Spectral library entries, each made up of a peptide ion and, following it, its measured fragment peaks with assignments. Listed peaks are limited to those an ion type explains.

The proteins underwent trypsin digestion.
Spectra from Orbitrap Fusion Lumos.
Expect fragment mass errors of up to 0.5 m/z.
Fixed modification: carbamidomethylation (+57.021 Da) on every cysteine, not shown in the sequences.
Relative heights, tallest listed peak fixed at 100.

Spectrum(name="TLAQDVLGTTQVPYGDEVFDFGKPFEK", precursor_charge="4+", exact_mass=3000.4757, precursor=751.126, ms2=[
    (1115.47, 4, "y9 iso1"),
    (1114.49, 9, "y9"),
    (968.45, 3, "y8 iso1"),
    (967.46, 6, "y8"),
    (937.57, 10, "y16²⁺"),
    (899.43, 4, "b9"),
    (888.20, 100, "y15²⁺"),
    (881.48, 4, "b9-H2O"),
    (853.41, 4, "y7 iso1"),
    (852.47, 9, "y7"),
    (839.57, 15, "y14²⁺"),
    (758.07, 12, "y13²⁺"),
    (741.42, 5, "b7"),
    (723.45, 4, "b7-H2O"),
    (705.42, 7, "y6"),
    (628.32, 9, "b6"),
    (610.32, 5, "b6-H2O"),
    (592.51, 20, "y15³⁺"),
    (521.23, 4, "y4 iso1"),
    (520.33, 23, "y4"),
    (414.31, 5, "b4"),
    (215.20, 17, "b2"),
    (187.21, 30, "a2"),
    (129.10, 3, "y1-H2O"),
    (120.12, 6, "immonium F")
])
Certainty: 99%